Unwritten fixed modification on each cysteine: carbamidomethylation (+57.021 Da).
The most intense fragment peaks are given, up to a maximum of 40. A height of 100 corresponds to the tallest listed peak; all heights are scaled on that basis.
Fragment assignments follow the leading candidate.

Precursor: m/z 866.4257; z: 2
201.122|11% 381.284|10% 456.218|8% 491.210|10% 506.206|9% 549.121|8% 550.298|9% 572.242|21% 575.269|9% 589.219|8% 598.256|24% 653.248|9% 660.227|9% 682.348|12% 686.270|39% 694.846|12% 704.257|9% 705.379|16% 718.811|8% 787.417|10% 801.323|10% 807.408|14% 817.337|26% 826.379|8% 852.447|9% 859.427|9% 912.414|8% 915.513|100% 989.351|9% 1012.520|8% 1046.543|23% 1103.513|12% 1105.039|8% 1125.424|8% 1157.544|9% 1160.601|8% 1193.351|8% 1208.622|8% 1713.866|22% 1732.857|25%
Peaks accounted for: 705.379 y7, 915.513 y9, 1046.543 y10, 1160.601 y11, 694.846 y13++, 817.337 b7, 201.122 a2
Ranking:
  DIDLDNMPIGATESLK, probable, 90%
PTMs: none
Precursor mass error: -1.6 ppm
Matched intensity: 34%
Bonds covered: 5 of 15
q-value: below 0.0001
Stretches of unproven order: D1-D3, L4-D5, P8-I9, G10-K16

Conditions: Organism: Flavobacterium johnsoniae. Outer membrane fractions of Flavobacterium johnsoniae wild type and lolA1 or lolB1 deletion strains grown in rich CYE medium were compared by label-free proteomics. The aim was to see which outer membrane proteins and lipoproteins, especially gliding and Type IX secretion components, depend on LolA1 and LolB1. Digestion was done with trypsin. Analysis was carried out on timsTOF Pro.